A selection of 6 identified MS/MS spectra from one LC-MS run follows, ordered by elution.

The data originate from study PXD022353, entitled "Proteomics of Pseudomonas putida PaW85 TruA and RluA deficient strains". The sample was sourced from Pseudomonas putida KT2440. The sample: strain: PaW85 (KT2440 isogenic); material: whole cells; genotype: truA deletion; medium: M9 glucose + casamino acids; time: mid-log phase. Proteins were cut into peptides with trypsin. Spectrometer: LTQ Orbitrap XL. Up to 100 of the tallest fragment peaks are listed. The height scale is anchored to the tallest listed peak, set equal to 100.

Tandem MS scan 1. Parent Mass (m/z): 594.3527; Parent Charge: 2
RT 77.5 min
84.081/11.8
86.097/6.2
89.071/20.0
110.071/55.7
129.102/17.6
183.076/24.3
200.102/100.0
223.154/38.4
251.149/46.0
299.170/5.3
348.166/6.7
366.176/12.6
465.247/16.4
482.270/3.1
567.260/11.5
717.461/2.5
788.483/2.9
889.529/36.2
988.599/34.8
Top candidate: AQVTALDTLKK (fairly confident, 90%)
Error: -1.1 ppm | Intensity explained: 53%
Peak assignments:
200.10 → b2
889.53 → y8
988.60 → y9
183.08 → b2-NH3
129.10 → y1-H2O
84.08 → imm. K-NH3
86.10 → imm. L/I
299.17 → b3
788.48 → y7

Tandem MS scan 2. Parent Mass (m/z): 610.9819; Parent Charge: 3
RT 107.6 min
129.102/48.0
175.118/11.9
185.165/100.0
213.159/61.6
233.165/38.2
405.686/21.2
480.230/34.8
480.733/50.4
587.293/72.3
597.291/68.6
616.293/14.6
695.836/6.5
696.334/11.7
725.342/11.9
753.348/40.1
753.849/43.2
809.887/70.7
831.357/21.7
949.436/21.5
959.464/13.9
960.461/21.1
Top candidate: VLIDNLDVSHQPMHGR (fairly confident, 90%)
Error: +1.8 ppm | Intensity explained: 56%
Peak assignments:
185.17 → a2
809.89 → y14(2+)
597.29 → y5
213.16 → b2
753.85 → y13(2+) 13C
753.35 → y13(2+)
949.44 → y8
725.34 → y6
175.12 → y1
695.84 → y12(2+)

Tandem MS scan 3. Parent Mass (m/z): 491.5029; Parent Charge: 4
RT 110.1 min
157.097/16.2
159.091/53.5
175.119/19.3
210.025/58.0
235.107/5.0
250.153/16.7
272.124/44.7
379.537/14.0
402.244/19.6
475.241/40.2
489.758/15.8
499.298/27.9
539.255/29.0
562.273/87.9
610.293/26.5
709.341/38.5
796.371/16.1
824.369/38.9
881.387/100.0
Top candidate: SLRQHLDQWADNPQVR (fairly confident, 90%)
Error: +0.2 ppm | Intensity explained: 23%
Peak assignments:
159.09 → imm. W
499.30 → y4
402.24 → y3
175.12 → y1
250.15 → y4(2+)
489.76 → b8(2+)
Probable co-eluting peptide: VGDFSGGWR (2+), giving b2 157.10, b3 272.12, y4 475.24, y5 562.27, y6 709.34, y7 824.37, y8 881.39

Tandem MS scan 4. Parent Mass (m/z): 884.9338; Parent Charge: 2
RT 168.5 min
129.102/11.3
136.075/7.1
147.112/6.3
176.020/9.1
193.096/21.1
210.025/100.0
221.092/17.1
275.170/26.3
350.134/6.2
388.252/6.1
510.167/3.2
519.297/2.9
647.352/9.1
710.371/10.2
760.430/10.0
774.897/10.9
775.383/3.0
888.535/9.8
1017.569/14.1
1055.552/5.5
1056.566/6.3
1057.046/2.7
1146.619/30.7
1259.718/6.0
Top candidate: GYEC[+57.0215]IEEKLQMLGAK (confident, 99%)
Error: -0.3 ppm | Intensity explained: 62%
Peak assignments:
1146.62 → y10
275.17 → y3
193.10 → a2
221.09 → b2
1017.57 → y9
129.10 → y1-H2O
774.90 → y13(2+)
710.37 → y12(2+)
760.43 → y7
888.54 → y8
647.35 → y6
136.08 → imm. Y
147.11 → y1
350.13 → b3
388.25 → y4
1259.72 → y11
510.17 → b4
519.30 → y5

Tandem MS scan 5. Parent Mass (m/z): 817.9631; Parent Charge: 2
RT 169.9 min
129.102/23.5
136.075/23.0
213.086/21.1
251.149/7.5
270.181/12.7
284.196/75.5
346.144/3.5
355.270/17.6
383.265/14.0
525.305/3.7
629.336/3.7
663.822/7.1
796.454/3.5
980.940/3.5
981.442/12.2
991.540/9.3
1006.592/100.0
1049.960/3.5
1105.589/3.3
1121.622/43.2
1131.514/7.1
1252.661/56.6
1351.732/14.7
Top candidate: LGIVMDPIASISYKK (fairly confident, 90%)
Error: +0.2 ppm | Intensity explained: 89%
Peak assignments:
1006.59 → y9
284.20 → b3
1252.66 → y11
1121.62 → y10
129.10 → y1-H2O
136.08 → imm. Y
213.09 → internal DP
355.27 → a4
1351.73 → y12
383.27 → b4
270.18 → internal GIV
629.34 → b6
525.31 → y4
796.45 → y7
346.14 → internal VMD

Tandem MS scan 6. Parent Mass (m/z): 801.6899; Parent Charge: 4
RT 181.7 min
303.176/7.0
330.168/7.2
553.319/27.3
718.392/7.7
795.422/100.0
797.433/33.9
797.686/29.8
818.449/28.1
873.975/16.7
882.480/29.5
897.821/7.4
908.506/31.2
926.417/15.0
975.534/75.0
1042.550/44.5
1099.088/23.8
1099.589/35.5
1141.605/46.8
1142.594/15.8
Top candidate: LSELAKVEGDVISVQSLKDANVINQHIQR (fairly confident, 90%)
Error: -0.2 ppm | Intensity explained: 93%
Peak assignments:
795.42 → y6
975.53 → y17(2+)
1141.61 → b11
1042.55 → b10
1099.59 → b21(2+) 13C
797.43 → prec-NH3(4+)
908.51 → y7
797.69 → prec-NH3(4+) 13C
882.48 → y15(2+)
818.45 → y14(2+)
553.32 → y4
1099.09 → b21(2+)
873.98 → y15-NH3(2+)
718.39 → y12(2+)
330.17 → b3
303.18 → y2